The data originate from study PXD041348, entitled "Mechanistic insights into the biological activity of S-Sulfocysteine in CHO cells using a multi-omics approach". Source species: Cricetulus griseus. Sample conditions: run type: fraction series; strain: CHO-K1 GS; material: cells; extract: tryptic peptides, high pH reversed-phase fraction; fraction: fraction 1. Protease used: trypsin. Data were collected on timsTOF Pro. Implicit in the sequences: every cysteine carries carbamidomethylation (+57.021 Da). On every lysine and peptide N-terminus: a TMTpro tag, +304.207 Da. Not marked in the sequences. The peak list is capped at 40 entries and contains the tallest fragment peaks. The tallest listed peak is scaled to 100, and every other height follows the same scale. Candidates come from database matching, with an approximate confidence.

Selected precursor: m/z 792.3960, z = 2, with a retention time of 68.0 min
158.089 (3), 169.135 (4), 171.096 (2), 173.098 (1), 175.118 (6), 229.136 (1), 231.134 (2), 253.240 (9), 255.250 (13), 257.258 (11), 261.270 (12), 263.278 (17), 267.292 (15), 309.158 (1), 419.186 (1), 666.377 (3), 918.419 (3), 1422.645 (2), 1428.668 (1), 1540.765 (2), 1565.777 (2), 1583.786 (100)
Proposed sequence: PYTPVTSDEDR (medium)
Neutral mass: 1582.777 Da
Identified fragments:
175.118,y1
419.186,y3
918.419,y8
666.377,b3
1583.786,precursor